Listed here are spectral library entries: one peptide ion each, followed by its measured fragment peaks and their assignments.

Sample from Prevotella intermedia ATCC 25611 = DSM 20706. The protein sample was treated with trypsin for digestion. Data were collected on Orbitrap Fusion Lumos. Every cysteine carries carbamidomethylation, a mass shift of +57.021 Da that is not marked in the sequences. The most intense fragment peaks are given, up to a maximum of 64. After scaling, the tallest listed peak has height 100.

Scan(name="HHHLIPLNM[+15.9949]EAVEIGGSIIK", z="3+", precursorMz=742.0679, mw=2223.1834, peakList=[(110.0708,8,"H immonium"),(129.1017,10,"y1-H2O"),(136.0751,10),(147.1122,12,"y1"),(148.9301,7),(183.1486,9,"int IP-CO"),(211.1435,7,"int IP"),(221.1280,11),(239.1385,18),(251.1497,6,"int HL"),(258.0979,7),(260.1966,12,"y2"),(262.0851,8,"int NM[+15.9949]"),(275.1246,35,"b2"),(277.0847,18,"int M[+15.9949]E"),(294.1809,7),(300.1341,9),(325.1866,19,"int PLN"),(346.2232,6),(360.1219,8),(364.2338,10,"int HLI"),(368.2050,8,"b6++"),(378.1321,8),(394.1729,15,"b3-H2O"),(412.1834,9,"b3"),(416.2037,13),(472.2217,12,"int PLNM[+15.9949]"),(481.7695,14,"b8++"),(501.2926,7,"int HHLI"),(520.2759,16),(525.2676,29,"b4"),(529.2881,15),(555.2872,14,"b9++"),(564.2811,8),(574.3556,35,"y6"),(601.2643,14,"int PLNM[+15.9949]E"),(602.7672,8),(610.3568,16,"a5"),(619.8080,14,"b10++"),(638.3516,100,"b5"),(655.3272,14,"b11++"),(660.2985,8),(660.7995,9),(672.3025,12,"int PLNM[+15.9949]EA"),(687.4395,28,"y7"),(778.3354,7),(793.9255,19,"y15++"),(798.4706,8,"y8-H2O"),(816.4818,48,"y8"),(848.4885,11,"b7"),(877.4404,8),(878.4421,15),(907.3790,12),(915.5500,50,"y9"),(962.5299,7,"b8"),(986.5872,38,"y10"),(990.5245,8),(991.5259,16),(1020.4626,12),(1104.6112,9),(1115.6292,23,"y11"),(1127.5532,21),(1204.5256,7),(1205.6603,6)])
ID confidence: 99%

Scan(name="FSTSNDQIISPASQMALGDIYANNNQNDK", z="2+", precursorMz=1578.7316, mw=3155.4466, peakList=[(244.0923,11,"int DQ"),(357.1766,13,"int DQI"),(358.1353,17,"int NDQ"),(376.1822,20,"y3"),(418.1568,12,"int TSND"),(445.1675,15,"int SNDQ"),(471.2195,17,"int NDQI"),(487.2152,13,"y4-NH3"),(504.2412,17,"y4"),(505.1896,11),(546.2156,12),(558.2517,18),(586.2651,11,"int PASQMA"),(598.2115,16),(601.2578,11,"y5-NH3"),(616.2277,13),(618.2840,33,"y5"),(633.2478,11),(634.2465,15,"b6-H2O"),(635.2328,12,"b6-NH3"),(652.2570,25,"b6"),(669.2834,15),(673.2964,12),(710.3105,11),(711.2957,18),(715.3008,13,"y6-NH3"),(727.2685,15),(728.3218,13),(729.3095,12),(732.3268,45,"y6"),(744.2947,13),(745.2797,19),(746.3326,12),(762.3051,23,"b7-H2O"),(763.2910,23,"b7-NH3"),(780.3156,33,"b7"),(786.3807,14),(829.3433,21,"y7-NH3"),(846.3696,72,"y7"),(848.3770,20),(857.3777,14),(858.3644,20),(865.4046,15,"a8"),(871.3970,18),(875.3893,25,"b8-H2O"),(876.3762,27,"b8-NH3"),(893.3994,41,"b8"),(900.3805,18,"y8-NH3"),(917.4067,100,"y8"),(958.4281,11),(988.4725,11,"b9-H2O"),(1006.4833,14,"b9"),(1063.4443,20,"y9-NH3"),(1071.5127,10),(1080.4697,94,"y9"),(1176.5254,10,"y10-NH3"),(1193.5532,53,"y10"),(1308.5798,19,"y11"),(1348.5775,19,"y12-NH3"),(1365.6021,92,"y12"),(1478.6849,42,"y13"),(1549.7219,34,"y14"),(1680.7648,19,"y15"),(1895.8475,13,"y17")])
ID confidence: 99%

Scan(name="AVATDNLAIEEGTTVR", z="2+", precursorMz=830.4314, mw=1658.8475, peakList=[(102.6515,6),(103.1633,6),(107.1931,5),(142.7828,7),(143.1174,14,"a2"),(144.4239,7),(155.4719,8),(171.1127,18,"b2"),(171.4172,8),(171.5981,8),(178.2464,69),(195.0666,10),(244.2126,9),(262.7182,9),(288.8814,10),(343.1618,9,"int DNL"),(509.5615,10),(515.2469,12),(533.3032,16,"y5"),(662.3477,24,"y6"),(791.3893,39,"y7"),(904.4741,48,"y8"),(920.9339,12),(975.5096,100,"y9"),(1088.5920,12,"y10"),(1089.5957,23),(1318.6528,17),(1418.7020,15,"y13"),(1490.7526,19)])
ID confidence: 99%

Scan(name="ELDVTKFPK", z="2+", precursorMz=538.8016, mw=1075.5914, peakList=[(84.0447,2,"E-H2O immonium"),(84.0810,8,"K-NH3 immonium"),(86.0967,13,"L/I immonium"),(88.0396,4,"D immonium"),(102.0553,8,"a1"),(120.0813,4,"F immonium"),(129.0664,2),(129.1028,23,"y1-H2O"),(130.0869,5,"y1-NH3"),(147.1136,16,"y1"),(187.1088,14,"int DV-CO"),(197.1296,34),(201.1247,4,"int VT"),(215.1042,4,"int DV"),(215.1224,3),(215.1278,4),(215.1403,100,"a2"),(225.1248,28,"b2-H2O"),(226.1564,13,"y2-H2O"),(229.1196,3,"int LD"),(230.1514,23,"int TK"),(243.1355,14,"b2"),(244.1447,2),(244.1672,63,"y2"),(272.1737,3),(312.1577,3),(316.1526,5,"int DVT"),(329.2205,2,"int VTK"),(340.1528,31,"b3-H2O"),(358.1634,13,"b3"),(359.2104,4,"int TKF-H2O"),(360.2288,11,"y6++"),(373.2260,4,"y3-H2O"),(377.2210,8,"int TKF"),(391.2368,37,"y3"),(411.2268,14),(417.7427,18,"y7++"),(429.2375,3,"a4"),(439.2219,5,"b4-H2O"),(444.2483,8,"int DVTK"),(457.2328,2,"b4"),(458.2795,3),(474.2849,17,"y8++"),(476.2904,8,"int VTKF"),(519.3326,16,"y4"),(520.7961,5),(522.2597,4),(529.8016,91,"prec-H2O++"),(541.2731,4),(563.3225,4),(573.3070,11),(591.3179,25),(602.3708,4,"y5-H2O"),(620.3809,69,"y5"),(668.3658,2,"b6-H2O"),(719.4500,26,"y6"),(787.4402,3),(797.4247,8),(815.4356,16,"b7-H2O"),(833.4468,6,"b7"),(834.4771,75,"y7"),(912.4904,3,"b8-H2O"),(930.5006,2,"b8"),(947.5610,3,"y8")])
ID confidence: 99%

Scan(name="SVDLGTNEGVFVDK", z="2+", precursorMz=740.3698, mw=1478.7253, peakList=[(99.3817,3),(106.4913,4),(112.3903,4),(115.5735,4),(115.6753,4),(118.3563,3),(122.5408,3),(129.1018,4,"y1-H2O"),(132.1562,4),(142.7099,4),(147.1123,6,"y1"),(154.2388,4),(159.1124,76,"a2"),(159.2720,4),(170.4216,4),(170.8511,4),(171.1308,5),(178.2463,14),(181.1365,4),(187.1074,35,"b2"),(201.1230,20,"int DL-CO"),(229.1183,11,"int DL"),(262.1393,24,"y2"),(291.9914,5),(302.1343,100,"b3"),(302.4618,6),(361.2072,12,"y3"),(387.2241,9),(508.2764,38,"y4"),(524.2576,8,"y10-H2O++"),(664.3667,27,"y6"),(793.4106,12,"y7"),(890.4179,7,"y8-NH3"),(907.4516,19,"y8"),(1008.4996,17,"y9"),(1047.5098,15,"y10-H2O"),(1048.5002,8,"y10-NH3"),(1065.5198,60,"y10"),(1160.5889,7,"y11-H2O"),(1178.6033,13,"y11"),(1275.6046,9),(1293.6312,25,"y12")])
ID confidence: 99%